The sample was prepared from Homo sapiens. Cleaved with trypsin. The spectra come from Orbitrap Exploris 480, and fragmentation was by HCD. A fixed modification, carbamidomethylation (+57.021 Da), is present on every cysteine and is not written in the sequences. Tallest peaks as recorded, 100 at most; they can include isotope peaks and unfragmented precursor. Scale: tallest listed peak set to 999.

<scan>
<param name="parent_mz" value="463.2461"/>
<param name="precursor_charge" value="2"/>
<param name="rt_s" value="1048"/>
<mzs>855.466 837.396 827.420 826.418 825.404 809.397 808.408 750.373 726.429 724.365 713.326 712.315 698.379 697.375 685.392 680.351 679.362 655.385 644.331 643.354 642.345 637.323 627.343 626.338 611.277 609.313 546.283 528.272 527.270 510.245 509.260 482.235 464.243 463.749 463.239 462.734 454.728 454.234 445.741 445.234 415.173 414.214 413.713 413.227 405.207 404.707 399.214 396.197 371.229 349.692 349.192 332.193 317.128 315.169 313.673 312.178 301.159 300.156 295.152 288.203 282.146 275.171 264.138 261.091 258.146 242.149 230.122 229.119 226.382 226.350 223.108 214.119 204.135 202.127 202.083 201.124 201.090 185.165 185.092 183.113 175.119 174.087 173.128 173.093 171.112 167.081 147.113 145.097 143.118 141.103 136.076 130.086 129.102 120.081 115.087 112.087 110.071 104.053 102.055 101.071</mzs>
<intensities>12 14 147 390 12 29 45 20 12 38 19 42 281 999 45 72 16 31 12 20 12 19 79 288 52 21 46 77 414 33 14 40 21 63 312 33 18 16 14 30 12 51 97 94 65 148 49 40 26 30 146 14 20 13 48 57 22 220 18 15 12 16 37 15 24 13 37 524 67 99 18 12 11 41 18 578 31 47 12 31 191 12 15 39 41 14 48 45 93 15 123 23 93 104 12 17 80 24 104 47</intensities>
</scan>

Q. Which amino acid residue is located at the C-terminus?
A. Arginine, R.

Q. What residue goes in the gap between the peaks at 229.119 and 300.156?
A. The separation is 71.037, consistent with alanine (A) at residue mass 71.037.

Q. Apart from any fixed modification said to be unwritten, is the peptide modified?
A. No, none.

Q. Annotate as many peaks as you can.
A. 175.119: y(1) +R | 312.178: y(2) +H | 413.227: y(3) +T | 527.270: y(4) +N | 264.138: y(4)^2 | 626.338: y(5) +V | 313.673: y(5)^2 | 697.375: y(6) +A | 349.192: y(6)^2 | 826.418: y(7) +E | 413.713: y(7)^2 | 229.119: b(2) +VE | 300.156: b(3) +A | 295.152: y(2)-NH3 | 396.197: y(3)-NH3 | 509.260: y(4)-H2O | 510.245: y(4)-NH3 | 609.313: y(5)-NH3 | 679.362: y(6)-H2O | 680.351: y(6)-NH3 | 808.408: y(7)-H2O | 809.397: y(7)-NH3 | 404.707: y(7)-H2O^2 | 282.146: b(3)-H2O | 201.124: a(2) | 143.118: int(AV-CO) | 171.112: int(AV) | 214.119: int(VN) | 315.169: int(VNT) | 102.055: E immonium | 110.071: H immonium | 112.087: R-NH3 immonium | 202.127: a(2) 13C | 230.122: b(2) 13C | 301.159: b(3) 13C | 349.692: y(6)^2 13C | 405.207: y(7)-H2O^2 13C | 414.214: y(7)^2 13C | 528.272: y(4) 13C | 627.343: y(5) 13C | 698.379: y(6) 13C | 827.420: y(7) 13C

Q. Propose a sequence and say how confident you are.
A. VEAVNTHR
Match probability: 0.99
Other possibilities: -

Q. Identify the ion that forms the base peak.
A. m/z 697.375 is identified as y(6), representing the last 6 residues (AVNTHR), charge 1+.

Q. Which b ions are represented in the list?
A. b2 and b3.

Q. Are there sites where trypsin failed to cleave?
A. None present.

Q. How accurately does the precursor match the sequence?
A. Error -0.1 ppm vs. calculated m/z 463.2461.